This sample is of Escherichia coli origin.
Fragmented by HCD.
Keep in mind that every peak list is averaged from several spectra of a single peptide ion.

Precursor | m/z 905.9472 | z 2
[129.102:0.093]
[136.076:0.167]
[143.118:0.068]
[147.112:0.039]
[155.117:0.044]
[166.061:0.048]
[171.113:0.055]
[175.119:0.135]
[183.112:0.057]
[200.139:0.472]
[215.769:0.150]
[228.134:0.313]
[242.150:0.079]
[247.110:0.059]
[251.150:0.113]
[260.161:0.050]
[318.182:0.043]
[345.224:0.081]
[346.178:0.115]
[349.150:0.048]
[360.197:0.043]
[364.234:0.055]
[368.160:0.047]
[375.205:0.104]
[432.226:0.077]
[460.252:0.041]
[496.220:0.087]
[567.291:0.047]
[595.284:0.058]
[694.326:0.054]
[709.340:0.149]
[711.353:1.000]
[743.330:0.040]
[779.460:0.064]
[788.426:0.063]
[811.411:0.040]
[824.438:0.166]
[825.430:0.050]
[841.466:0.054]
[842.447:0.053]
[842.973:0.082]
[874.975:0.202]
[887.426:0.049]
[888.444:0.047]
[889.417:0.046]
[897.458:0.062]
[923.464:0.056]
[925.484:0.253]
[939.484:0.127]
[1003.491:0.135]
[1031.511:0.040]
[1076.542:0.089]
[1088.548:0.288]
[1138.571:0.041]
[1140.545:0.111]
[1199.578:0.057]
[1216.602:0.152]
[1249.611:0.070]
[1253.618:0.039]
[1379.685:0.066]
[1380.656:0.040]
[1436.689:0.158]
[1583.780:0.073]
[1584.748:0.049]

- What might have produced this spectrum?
  NIFGYQYTIPTH(ox)QGR (probable); else NIFGYQYTIP(ox)THQGR (unlikely)
The doubt is over which residue is modified.

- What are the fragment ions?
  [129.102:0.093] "n/a"
[136.076:0.167] "Imm-Y"
[143.118:0.068] "n/a"
[147.112:0.039] "n/a"
[155.117:0.044] "n/a"
[166.061:0.048] "n/a"
[171.113:0.055] "n/a"
[175.119:0.135] "y1"
[183.112:0.057] "n/a"
[200.139:0.472] "a2"
[215.769:0.150] "n/a"
[228.134:0.313] "b2"
[242.150:0.079] "n/a"
[247.110:0.059] "n/a"
[251.150:0.113] "n/a"
[260.161:0.050] "n/a"
[318.182:0.043] "int IFG"
[345.224:0.081] "n/a"
[346.178:0.115] "n/a"
[349.150:0.048] "int GYQ"
[360.197:0.043] "y3"
[364.234:0.055] "n/a"
[368.160:0.047] "int FGY"
[375.205:0.104] "b3"
[432.226:0.077] "b4"
[460.252:0.041] "n/a"
[496.220:0.087] "y4-NH3"
[567.291:0.047] "a5"
[595.284:0.058] "b5"
[694.326:0.054] "y6-NH3"
[709.340:0.149] "n/a"
[711.353:1.000] "y6"
[743.330:0.040] "n/a"
[779.460:0.064] "n/a"
[788.426:0.063] "n/a"
[811.411:0.040] "n/a"
[824.438:0.166] "y7"
[825.430:0.050] "y7 isotope"
[841.466:0.054] "n/a"
[842.447:0.053] "n/a"
[842.973:0.082] "n/a"
[874.975:0.202] "n/a"
[887.426:0.049] "n/a"
[888.444:0.047] "n/a"
[889.417:0.046] "n/a"
[897.458:0.062] "n/a"
[923.464:0.056] "n/a"
[925.484:0.253] "y8"
[939.484:0.127] "n/a"
[1003.491:0.135] "n/a"
[1031.511:0.040] "n/a"
[1076.542:0.089] "n/a"
[1088.548:0.288] "y9"
[1138.571:0.041] "n/a"
[1140.545:0.111] "n/a"
[1199.578:0.057] "y10-NH3"
[1216.602:0.152] "y10"
[1249.611:0.070] "n/a"
[1253.618:0.039] "n/a"
[1379.685:0.066] "y11"
[1380.656:0.040] "n/a"
[1436.689:0.158] "y12"
[1583.780:0.073] "y13"
[1584.748:0.049] "n/a"

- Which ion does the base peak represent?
  m/z 711.353 is due to y6, that is, the last 6 residues (PTHQGR), charge 1+.

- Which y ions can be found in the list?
  y1, y3, y6, y7, y8, y9, y10, y11, y12 and y13.

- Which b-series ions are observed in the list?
  b2, b3, b4 and b5.